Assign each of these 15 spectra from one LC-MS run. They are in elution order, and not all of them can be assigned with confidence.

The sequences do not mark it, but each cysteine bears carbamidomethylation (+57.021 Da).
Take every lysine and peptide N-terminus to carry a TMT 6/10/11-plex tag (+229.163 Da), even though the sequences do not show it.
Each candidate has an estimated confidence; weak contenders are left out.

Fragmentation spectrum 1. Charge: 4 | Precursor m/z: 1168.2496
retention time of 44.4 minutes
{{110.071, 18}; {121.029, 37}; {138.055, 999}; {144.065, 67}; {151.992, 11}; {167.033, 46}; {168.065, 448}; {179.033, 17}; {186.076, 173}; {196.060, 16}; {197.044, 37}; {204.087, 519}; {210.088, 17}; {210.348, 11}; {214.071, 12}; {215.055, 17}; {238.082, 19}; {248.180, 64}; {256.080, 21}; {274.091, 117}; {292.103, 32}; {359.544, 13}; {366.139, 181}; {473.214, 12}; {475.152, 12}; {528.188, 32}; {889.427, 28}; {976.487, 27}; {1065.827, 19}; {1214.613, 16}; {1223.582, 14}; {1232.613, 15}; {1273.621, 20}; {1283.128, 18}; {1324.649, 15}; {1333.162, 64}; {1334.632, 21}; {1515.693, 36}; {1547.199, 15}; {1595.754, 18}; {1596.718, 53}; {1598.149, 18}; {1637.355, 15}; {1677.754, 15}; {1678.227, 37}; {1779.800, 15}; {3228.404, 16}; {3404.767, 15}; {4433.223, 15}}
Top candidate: not identified
Precursor neutral mass: 4668.969 Da

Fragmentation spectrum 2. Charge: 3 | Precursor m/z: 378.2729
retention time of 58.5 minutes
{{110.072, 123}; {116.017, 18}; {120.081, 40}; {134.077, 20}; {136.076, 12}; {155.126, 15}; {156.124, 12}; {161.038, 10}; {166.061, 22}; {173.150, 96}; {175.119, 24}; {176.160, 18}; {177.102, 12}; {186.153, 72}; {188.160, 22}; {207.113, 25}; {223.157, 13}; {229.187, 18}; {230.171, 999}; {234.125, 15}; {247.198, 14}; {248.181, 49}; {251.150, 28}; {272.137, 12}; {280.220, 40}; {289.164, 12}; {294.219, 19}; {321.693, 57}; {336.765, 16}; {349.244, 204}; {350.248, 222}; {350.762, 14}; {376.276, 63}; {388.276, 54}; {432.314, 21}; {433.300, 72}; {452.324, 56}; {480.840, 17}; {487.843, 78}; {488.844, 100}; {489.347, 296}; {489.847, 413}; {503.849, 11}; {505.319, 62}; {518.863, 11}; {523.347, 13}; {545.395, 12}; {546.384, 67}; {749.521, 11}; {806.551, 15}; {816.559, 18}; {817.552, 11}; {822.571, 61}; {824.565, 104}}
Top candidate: none found
Precursor neutral mass: 1131.797 Da

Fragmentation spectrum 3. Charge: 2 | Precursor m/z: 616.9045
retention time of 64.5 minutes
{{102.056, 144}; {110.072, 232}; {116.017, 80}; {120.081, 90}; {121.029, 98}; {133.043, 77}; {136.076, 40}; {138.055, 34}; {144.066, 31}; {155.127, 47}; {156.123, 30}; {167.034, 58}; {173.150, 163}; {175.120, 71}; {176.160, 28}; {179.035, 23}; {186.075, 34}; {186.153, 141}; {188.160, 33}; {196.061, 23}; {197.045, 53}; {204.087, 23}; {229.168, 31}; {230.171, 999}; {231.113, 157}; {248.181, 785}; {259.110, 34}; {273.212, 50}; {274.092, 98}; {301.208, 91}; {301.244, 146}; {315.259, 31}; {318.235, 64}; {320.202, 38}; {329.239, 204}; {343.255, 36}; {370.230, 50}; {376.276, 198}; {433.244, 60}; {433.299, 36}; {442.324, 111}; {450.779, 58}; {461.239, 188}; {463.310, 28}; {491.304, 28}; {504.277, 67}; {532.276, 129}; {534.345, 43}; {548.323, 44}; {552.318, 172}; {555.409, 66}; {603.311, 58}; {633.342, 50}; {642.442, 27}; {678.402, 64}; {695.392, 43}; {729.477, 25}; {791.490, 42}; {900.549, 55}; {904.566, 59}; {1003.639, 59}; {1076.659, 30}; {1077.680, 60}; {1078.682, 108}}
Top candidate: VIVTGASK (prob. 85%); alternatively other (prob. 15%)
Precursor mass error: +3.1 ppm
Precursor neutral mass: 1231.794 Da
Explained peaks:
mz,ion
230.171,whole tag
329.239,b1
376.276,y1
301.244,a1
442.324,b2
904.566,y7
534.345,y3
791.490,y6
463.310,y2
642.442,b4

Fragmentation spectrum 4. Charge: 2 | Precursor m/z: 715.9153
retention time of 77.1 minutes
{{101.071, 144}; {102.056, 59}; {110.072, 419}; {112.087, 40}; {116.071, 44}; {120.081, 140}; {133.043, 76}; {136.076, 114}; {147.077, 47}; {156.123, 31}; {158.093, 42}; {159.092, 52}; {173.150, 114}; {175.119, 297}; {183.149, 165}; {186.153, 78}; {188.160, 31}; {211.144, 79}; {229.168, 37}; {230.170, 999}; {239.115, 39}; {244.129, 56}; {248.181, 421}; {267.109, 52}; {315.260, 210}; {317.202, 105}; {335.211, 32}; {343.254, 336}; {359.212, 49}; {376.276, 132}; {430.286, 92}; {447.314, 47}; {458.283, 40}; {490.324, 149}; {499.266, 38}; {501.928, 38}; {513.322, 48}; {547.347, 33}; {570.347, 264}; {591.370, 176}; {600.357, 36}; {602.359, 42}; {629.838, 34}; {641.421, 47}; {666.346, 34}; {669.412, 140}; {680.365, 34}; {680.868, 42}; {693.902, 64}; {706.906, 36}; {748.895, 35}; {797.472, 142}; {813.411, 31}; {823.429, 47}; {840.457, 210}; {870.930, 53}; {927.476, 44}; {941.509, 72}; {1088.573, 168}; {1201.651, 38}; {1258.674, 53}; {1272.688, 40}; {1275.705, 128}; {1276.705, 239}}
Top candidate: IFTPPATGLER (prob. 60%); alternatively other (prob. 40%)
Precursor neutral mass: 1429.816 Da
Explained peaks:
mz,ion
230.170,whole tag
343.254,b1
175.119,y1
315.260,a1
840.457,y8
591.370,b3
1088.573,y10
490.324,b2
120.081,imm F
941.509,y9
102.056,imm E
823.429,y8-17
158.093,y1-17
112.087,imm R-17
706.906,precursor-18^2+

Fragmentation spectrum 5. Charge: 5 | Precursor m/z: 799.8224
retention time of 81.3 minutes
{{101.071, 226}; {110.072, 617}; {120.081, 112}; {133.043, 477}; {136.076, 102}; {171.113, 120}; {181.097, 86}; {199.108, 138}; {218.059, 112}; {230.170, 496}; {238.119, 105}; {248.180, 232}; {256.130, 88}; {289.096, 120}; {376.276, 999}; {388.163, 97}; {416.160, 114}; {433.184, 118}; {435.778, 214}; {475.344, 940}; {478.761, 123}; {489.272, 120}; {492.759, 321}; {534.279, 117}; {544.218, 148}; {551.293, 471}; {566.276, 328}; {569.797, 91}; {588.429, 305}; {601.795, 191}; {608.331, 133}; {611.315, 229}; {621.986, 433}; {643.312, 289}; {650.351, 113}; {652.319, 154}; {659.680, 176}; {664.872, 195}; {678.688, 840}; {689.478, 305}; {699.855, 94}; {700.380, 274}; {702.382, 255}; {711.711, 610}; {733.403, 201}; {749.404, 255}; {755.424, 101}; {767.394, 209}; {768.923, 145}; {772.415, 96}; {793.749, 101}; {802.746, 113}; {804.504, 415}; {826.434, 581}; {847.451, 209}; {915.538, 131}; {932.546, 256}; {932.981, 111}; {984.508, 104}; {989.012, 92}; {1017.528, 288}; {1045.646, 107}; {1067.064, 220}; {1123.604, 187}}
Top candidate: unidentified
Precursor neutral mass: 3994.076 Da

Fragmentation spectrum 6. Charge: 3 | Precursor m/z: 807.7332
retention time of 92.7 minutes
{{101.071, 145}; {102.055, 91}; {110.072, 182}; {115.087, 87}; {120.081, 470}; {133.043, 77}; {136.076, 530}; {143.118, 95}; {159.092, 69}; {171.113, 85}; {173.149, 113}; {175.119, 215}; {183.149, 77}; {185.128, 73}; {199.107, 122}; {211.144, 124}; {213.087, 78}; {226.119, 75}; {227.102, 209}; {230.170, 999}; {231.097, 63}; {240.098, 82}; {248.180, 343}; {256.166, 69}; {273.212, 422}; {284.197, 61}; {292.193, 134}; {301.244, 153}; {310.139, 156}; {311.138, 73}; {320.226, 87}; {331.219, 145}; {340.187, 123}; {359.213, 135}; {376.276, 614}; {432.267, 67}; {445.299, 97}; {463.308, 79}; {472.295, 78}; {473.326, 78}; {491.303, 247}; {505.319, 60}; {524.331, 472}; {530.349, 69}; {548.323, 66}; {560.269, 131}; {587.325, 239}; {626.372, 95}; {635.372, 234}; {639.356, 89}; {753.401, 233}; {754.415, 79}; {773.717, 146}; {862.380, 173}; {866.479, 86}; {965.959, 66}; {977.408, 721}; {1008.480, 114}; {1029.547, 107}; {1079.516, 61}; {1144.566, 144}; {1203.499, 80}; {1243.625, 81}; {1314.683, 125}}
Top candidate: not identified
Precursor neutral mass: 2420.178 Da

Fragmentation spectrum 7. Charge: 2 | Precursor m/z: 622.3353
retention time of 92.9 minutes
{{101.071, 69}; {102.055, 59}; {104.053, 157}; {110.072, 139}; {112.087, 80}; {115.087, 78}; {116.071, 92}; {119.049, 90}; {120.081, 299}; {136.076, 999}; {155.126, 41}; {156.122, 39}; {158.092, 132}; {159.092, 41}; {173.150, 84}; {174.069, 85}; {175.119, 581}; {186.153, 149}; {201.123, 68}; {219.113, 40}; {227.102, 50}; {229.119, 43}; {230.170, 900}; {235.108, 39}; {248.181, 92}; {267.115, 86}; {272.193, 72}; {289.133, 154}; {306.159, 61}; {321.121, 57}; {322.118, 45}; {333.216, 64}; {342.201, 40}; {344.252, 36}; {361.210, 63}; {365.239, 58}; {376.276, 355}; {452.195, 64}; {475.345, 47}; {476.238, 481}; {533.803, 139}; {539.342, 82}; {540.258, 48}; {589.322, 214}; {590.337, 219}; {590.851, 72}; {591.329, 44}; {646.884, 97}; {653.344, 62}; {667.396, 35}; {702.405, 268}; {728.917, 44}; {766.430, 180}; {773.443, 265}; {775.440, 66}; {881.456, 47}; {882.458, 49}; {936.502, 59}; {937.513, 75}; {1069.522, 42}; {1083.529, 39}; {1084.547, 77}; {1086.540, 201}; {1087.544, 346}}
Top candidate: unknown
Precursor neutral mass: 1242.656 Da
Some peaks fit a peptide that may have been co-isolated: MDILAYMR, charge 2, m/z 621.33; its peaks: y1 175.119, y2 306.159, b2 476.238, y4 540.258, b3 589.322, y5 653.344, b4 702.405, y6 766.430, b5 773.443, y7 881.456, b6 936.502

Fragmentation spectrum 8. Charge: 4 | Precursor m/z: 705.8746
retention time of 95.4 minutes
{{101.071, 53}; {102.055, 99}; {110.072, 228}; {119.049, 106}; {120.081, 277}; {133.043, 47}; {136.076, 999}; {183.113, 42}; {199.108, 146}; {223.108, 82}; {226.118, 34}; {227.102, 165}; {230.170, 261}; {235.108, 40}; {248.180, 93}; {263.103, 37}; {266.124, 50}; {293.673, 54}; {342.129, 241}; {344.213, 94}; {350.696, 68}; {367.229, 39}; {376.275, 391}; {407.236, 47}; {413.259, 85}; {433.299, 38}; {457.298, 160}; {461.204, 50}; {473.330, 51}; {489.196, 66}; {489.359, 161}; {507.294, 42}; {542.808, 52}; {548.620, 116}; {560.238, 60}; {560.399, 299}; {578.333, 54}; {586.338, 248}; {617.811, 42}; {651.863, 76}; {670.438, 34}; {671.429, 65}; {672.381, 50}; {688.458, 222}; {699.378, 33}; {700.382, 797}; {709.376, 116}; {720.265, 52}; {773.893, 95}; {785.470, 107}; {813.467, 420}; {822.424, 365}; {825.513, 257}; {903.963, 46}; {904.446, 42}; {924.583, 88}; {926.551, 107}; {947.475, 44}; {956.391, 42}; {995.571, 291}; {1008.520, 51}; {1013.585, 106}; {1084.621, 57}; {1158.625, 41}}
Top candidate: unknown
Precursor neutral mass: 2819.469 Da

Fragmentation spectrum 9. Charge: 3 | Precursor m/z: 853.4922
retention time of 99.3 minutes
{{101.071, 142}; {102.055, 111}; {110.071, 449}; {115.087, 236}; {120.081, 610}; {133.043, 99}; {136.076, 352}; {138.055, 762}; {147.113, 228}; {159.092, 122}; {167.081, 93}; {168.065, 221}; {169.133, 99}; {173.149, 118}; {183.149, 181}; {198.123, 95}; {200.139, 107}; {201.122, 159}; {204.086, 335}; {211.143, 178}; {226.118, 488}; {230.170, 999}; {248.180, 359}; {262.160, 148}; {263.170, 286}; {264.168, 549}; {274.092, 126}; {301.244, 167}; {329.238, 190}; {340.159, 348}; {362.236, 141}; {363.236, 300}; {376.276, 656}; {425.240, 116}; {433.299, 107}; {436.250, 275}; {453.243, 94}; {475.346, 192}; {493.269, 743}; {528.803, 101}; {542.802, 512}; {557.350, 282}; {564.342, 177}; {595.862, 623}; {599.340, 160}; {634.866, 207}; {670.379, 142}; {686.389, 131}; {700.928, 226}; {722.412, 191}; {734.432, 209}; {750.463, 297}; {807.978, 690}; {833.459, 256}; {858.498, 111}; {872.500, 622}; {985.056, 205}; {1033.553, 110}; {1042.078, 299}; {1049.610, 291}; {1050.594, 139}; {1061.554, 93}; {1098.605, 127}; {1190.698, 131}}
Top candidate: LYLDHNVIAAVAPGAFLGMK (prob. 75%); alternatively other (prob. 25%)
Precursor neutral mass: 2557.455 Da
Explained peaks:
mz,ion
230.170,whole tag
493.269,b6^2+
376.276,y1
120.081,imm F
542.802,b7^2+
226.118,int(APG)
110.071,imm H
136.076,imm Y
1049.610,y8
436.250,b5^2+
734.432,b4
634.866,b9^2+
564.342,y3
599.340,b8^2+
670.379,b10^2+

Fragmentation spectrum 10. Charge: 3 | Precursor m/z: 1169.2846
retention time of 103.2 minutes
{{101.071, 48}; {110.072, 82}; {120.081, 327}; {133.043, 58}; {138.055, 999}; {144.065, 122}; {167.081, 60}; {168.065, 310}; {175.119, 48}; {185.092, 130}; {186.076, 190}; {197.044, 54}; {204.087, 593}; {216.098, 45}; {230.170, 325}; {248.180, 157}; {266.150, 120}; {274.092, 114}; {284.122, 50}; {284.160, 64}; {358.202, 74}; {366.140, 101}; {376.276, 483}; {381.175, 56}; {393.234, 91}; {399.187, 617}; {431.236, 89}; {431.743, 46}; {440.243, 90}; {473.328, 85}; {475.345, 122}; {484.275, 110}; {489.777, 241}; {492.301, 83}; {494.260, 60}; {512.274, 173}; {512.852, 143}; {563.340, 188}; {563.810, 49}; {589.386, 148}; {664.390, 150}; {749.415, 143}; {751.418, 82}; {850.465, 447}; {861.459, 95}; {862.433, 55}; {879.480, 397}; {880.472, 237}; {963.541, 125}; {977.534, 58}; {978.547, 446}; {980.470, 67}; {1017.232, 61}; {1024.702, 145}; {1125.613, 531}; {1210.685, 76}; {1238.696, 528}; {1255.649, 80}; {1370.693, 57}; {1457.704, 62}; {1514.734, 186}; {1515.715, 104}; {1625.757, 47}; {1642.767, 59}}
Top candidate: unidentified
Precursor neutral mass: 3504.832 Da
Some peaks fit a peptide that may have been co-isolated: YVATSQVFLPSVDIIQGSDEYITCNVK, charge 3, m/z 1168.95; its peaks: y1 376.276, y2 475.345, b2 492.301, b3 563.340, y3 589.386, b4 664.390, y4 749.415, b5 751.418, y5 850.465, b6 879.480, b7 978.547, b8 1125.613, b9 1238.696, y8 1255.649, y11 1514.734

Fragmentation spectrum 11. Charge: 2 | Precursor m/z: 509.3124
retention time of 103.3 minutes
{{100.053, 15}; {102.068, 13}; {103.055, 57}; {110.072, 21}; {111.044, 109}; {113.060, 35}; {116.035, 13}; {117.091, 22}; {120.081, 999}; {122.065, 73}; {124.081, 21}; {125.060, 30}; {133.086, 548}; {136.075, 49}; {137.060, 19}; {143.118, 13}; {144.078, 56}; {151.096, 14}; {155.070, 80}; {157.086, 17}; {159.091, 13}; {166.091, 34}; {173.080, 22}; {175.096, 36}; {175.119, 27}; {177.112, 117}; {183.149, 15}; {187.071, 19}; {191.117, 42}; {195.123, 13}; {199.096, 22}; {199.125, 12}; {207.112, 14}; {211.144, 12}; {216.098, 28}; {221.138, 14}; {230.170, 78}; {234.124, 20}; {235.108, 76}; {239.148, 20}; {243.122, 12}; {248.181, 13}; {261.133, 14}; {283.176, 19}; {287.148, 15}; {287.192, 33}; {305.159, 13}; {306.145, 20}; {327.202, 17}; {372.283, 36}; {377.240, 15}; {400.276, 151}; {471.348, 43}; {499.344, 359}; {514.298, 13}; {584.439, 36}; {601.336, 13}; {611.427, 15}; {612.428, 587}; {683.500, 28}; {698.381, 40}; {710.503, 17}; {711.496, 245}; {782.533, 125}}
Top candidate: unknown
Precursor neutral mass: 1016.610 Da

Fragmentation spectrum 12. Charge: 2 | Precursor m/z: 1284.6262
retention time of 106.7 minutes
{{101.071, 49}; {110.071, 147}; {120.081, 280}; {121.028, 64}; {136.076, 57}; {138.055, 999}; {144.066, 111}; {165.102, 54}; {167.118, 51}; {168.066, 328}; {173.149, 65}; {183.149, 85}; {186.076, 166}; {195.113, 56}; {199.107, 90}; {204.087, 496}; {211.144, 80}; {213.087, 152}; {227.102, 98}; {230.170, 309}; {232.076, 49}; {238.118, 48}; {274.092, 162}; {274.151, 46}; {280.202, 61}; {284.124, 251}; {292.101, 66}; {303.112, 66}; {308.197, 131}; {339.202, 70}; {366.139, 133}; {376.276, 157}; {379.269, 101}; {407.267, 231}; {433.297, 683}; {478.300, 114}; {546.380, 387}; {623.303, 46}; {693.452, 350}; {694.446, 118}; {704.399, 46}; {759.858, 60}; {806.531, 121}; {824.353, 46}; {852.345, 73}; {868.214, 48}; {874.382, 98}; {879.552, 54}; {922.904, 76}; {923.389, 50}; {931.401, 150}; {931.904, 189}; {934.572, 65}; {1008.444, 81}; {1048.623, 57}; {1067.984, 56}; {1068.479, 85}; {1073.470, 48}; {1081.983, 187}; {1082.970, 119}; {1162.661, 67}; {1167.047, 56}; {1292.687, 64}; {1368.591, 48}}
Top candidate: no peptide assigned
Precursor neutral mass: 2567.238 Da

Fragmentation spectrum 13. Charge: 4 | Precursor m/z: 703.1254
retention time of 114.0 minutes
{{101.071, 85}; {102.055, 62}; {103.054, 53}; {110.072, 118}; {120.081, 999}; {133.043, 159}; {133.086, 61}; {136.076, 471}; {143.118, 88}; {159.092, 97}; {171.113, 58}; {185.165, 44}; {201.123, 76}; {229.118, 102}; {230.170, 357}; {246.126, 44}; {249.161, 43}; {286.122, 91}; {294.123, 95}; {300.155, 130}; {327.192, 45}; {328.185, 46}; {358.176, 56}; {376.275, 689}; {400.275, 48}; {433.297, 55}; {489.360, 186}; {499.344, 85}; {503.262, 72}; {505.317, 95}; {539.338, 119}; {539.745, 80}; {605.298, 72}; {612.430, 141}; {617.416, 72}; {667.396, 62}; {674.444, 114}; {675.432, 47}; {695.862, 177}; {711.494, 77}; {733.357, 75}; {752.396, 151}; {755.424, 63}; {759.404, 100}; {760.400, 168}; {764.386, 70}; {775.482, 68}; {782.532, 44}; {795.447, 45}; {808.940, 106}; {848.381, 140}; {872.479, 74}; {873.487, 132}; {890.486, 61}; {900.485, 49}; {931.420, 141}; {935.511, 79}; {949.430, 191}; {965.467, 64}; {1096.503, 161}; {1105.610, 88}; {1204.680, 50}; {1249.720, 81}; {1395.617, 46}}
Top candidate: not identified
Precursor neutral mass: 2808.472 Da

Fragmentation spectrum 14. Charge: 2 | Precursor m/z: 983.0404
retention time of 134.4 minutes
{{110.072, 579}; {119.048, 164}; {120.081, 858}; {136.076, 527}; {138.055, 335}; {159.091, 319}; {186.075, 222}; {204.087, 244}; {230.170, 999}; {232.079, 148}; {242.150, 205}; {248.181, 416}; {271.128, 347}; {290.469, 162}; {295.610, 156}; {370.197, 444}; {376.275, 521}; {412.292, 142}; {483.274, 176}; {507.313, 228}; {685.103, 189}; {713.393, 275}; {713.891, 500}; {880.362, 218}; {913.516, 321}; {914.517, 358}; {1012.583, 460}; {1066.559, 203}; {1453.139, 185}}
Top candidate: unassigned
Precursor neutral mass: 1964.066 Da

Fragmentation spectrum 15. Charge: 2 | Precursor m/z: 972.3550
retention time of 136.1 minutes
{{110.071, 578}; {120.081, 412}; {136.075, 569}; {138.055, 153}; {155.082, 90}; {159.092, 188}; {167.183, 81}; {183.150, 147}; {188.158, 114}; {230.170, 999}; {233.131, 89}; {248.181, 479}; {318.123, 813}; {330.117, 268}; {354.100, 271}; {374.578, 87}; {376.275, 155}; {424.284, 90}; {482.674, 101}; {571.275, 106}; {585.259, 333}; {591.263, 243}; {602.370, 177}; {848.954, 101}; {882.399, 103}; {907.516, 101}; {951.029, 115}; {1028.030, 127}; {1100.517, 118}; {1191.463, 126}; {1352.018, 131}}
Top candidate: no confident match
Precursor neutral mass: 1942.695 Da

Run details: Sample source (organism): Canis lupus familiaris. The sample: material: cerebrospinal fluid; multiplexed groups: intervertebral disc herniation and healthy control, with pooled internal standard. Proteolytic enzyme: trypsin. The peptides were measured on Q Exactive Plus.